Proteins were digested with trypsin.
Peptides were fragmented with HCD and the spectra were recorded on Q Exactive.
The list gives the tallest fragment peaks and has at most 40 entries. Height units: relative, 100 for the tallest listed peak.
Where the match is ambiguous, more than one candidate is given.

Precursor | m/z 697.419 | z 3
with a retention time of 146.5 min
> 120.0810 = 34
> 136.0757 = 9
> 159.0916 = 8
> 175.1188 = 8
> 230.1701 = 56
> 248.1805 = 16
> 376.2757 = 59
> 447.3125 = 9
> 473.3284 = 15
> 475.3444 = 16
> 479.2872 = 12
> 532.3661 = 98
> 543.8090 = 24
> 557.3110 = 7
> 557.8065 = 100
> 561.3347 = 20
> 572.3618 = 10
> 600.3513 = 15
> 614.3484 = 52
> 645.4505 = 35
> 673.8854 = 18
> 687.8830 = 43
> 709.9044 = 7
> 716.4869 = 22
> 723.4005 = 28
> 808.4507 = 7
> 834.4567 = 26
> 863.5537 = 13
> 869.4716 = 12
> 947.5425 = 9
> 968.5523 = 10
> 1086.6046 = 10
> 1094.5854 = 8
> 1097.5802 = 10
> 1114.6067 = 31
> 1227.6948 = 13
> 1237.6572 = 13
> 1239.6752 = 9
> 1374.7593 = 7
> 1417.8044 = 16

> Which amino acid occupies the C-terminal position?
The residue is lysine (K).

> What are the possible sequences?
[TMT6plex]-NLRESGVELFAIGVK[TMT6plex]
Assignment confidence: near certain, 99%

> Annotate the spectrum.
120.08 is F immonium, 230.17 is cleaved tag, 376.28 is y1, 475.34 is y2, 532.37 is y3, 557.81 is b8^2, 614.35 is b9^2, 645.45 is y4, 687.88 is b10^2, 716.49 is y5, 723.40 is b11^2, 808.45 is b13^2, 863.55 is y6, 869.47 is b6-NH3, 1086.60 is a8, 1097.58 is b8-NH3, 1114.61 is b8, 1227.69 is b9, 1374.76 is b10

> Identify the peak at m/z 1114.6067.
mz=1114.6067; ion=b8; description=the first 8 residues (NLRESGVE), charge 1+

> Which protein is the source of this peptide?
Collagen alpha-1(XIV) chain (COL14A1, Q05707), residues 281 to 295.

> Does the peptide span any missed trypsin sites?
Count: 1. Location: after R3.